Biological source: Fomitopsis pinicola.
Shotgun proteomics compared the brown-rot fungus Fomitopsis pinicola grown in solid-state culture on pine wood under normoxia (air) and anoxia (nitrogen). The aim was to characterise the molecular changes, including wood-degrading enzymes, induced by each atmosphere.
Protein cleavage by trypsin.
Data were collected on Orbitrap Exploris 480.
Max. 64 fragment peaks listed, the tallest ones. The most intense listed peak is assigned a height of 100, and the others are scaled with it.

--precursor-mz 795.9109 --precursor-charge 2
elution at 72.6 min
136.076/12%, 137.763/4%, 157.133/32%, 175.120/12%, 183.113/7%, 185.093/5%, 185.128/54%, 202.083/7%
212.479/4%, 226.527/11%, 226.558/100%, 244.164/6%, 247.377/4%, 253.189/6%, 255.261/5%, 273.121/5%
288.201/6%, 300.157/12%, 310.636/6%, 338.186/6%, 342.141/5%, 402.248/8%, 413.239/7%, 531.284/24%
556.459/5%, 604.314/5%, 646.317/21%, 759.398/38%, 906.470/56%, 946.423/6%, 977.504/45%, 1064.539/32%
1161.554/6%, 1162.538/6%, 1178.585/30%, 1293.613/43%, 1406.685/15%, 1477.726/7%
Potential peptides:
#1 IALDNSAFLDENIR (prob. 99%)
Elemental formula: C69H111N19O24
Calculated monoisotopic mass: 1589.8049 Da
Mass error: +1.5 ppm
Share of listed intensity explained: 69%
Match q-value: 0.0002
Assignments: a2 = 157.133; y1 = 175.120; b2 = 185.128; NS internal = 202.083; NSA internal = 273.121; y2 = 288.201; ALD internal = 300.157; y3 = 402.248; b4 = 413.239; y4 = 531.284; y5 = 646.317; y6 = 759.398; y7 = 906.470; y8 = 977.504; y9 = 1064.539; y10-NH3 = 1161.554; y10 = 1178.585; y11 = 1293.613; y12 = 1406.685; y13 = 1477.726